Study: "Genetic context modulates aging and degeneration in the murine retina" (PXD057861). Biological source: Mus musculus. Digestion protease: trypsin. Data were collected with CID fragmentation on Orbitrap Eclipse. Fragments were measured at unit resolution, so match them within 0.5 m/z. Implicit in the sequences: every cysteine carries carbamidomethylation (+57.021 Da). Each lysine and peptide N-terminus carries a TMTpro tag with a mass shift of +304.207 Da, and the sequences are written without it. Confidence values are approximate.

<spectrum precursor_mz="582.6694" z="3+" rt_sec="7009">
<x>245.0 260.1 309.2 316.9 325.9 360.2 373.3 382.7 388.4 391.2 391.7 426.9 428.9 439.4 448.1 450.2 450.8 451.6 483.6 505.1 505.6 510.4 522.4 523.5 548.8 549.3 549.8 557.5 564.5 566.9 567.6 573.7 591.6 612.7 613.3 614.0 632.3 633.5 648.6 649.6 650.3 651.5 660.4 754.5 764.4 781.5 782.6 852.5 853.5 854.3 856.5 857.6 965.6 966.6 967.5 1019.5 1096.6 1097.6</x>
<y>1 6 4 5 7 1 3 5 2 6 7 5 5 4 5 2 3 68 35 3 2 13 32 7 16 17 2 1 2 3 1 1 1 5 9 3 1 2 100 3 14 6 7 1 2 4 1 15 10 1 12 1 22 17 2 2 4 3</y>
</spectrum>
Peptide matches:
#1 WDFVIMQAK (very strong, 99%)
Chemical formula: C70[13C]14H130N14[15N]4O19S
Error: +1.8 ppm
Explained intensity: 74%
Cleavages seen: 5 of 8
From protein: Regulator of G-protein signaling 9 (Rgs9, O54828)
Location: 155-163
Observed mass: 1744.986 Da
Order taken from the database: W1-V4
Peak assignments: 325.9 y3^2+, 426.9 b4^2+, 448.1 y5^2+, 451.6 y1, 483.6 b5^2+, 522.4 y2, 523.5 y2 M+1, 548.8 b6^2+, 613.3 b7^2+, 633.5 y3-17, 648.6 b8^2+, 650.3 y3, 651.5 y3 M+1, 781.5 y4, 782.6 y4 M+1, 852.5 b4, 853.5 b4 M+1, 965.6 b5, 966.6 b5 M+1, 1096.6 b6, 1097.6 b6 M+1